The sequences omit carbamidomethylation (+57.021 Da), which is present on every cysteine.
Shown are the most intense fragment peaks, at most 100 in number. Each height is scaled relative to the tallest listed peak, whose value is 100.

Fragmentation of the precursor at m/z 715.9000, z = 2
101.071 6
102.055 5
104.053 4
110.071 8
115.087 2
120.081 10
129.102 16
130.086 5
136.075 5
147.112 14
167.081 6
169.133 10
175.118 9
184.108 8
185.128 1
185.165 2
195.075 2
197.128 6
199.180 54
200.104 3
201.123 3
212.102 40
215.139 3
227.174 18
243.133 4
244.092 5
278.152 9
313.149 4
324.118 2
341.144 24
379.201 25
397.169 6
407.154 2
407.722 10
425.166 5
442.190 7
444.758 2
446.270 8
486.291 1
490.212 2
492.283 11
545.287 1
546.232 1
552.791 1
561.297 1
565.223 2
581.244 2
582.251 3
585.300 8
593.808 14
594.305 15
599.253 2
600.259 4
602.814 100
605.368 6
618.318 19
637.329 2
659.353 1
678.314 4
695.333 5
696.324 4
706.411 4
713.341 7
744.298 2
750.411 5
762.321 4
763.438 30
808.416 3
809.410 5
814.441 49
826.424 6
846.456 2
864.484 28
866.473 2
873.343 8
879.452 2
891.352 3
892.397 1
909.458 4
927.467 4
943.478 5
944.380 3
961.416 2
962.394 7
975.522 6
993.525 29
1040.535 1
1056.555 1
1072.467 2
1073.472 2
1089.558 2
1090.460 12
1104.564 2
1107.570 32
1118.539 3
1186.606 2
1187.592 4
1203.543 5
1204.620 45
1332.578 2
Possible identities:
1. IIPNETGTLITMK 99%
Elemental formula: C63H111N15O20S
Monoisotopic mass: 1429.7851 Da
Matched intensity: 65%
Bonds covered: 12 of 12
Identified fragments:
147.112,y1+
278.152,y2+
379.201,y3+
492.283,y4+
605.368,y5+
706.411,y6+
763.438,y7+
864.484,y8+
993.525,y9+
1107.570,y10+
1204.620,y11+
602.814,y11++
659.353,y12++
227.174,b2+
826.424,b8+
129.102,y1-H2O+
130.086,y1-NH3+
975.522,y9-H2O+
1089.558,y10-H2O+
545.287,y10-H2O++
1186.606,y11-H2O+
1187.592,y11-NH3+
593.808,y11-H2O++
594.305,y11-NH3++
808.416,b8-H2O+
199.180,a2+
184.108,int(PN-CO)
197.128,int(TL-H2O)
212.102,int(PN)
215.139,int(TL)
341.144,int(PNE)
442.190,int(PNET)
600.259,int(PNETGT)
102.055,imm. E
104.053,imm. M
Probably mixed in: EGGFAHYEAQLEPVGDASLR (3+), giving y1+ 175.118, b3+ 244.092, y4+ 446.270, y5+ 561.297, b6+ 599.253, y6+ 618.318, b7+ 762.321, y8+ 814.441, y9+ 943.478, b9+ 962.394, b10+ 1090.460, b11+ 1203.543, b12+ 1332.578

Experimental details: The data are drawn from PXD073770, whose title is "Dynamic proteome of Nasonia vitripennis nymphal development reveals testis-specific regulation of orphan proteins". Sample: Nasonia vitripennis. Proteolytic enzyme: trypsin. Spectra from Q Exactive HF.